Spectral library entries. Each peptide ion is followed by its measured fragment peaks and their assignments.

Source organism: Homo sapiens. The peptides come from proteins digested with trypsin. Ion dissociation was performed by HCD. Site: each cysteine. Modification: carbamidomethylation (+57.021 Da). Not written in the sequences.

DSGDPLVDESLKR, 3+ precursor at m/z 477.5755
99.045 310
102.055 130 imm(E)
110.072 239
112.088 84 imm(R-NH3)
115.051 123
115.087 57
120.081 346
129.102 748
130.050 333
130.087 280
136.076 559
139.050 57
145.061 94
147.113 370
157.061 221
169.133 55
171.101 70
175.071 878 a2
175.119 460 y1
183.149 639
185.056 244 b2-H2O
201.123 100
203.067 398 b2
207.015 84
209.011 109
211.145 556
224.066 54
225.112 90
226.118 125
242.077 228 b3-H2O
246.620 184
289.164 118
300.157 106
303.161 243
310.177 196
312.159 96
352.874 121
375.115 93 b4
379.104 104
381.211 121
403.224 54
423.737 147 y7++
425.238 122 internal DPLV
458.734 446
468.244 57
470.589 135
470.927 207
480.279 140 y8++
480.782 168 y8++ isotope
492.232 236
494.296 100
503.326 180 y4
528.807 765 y9++
529.308 999 y9++ isotope
548.358 57
605.315 169
609.324 146
632.372 221 y5
711.424 180
747.399 563 y6
805.443 55
825.462 241
846.470 548 y7
959.543 140 y8
Posterior probability: 99%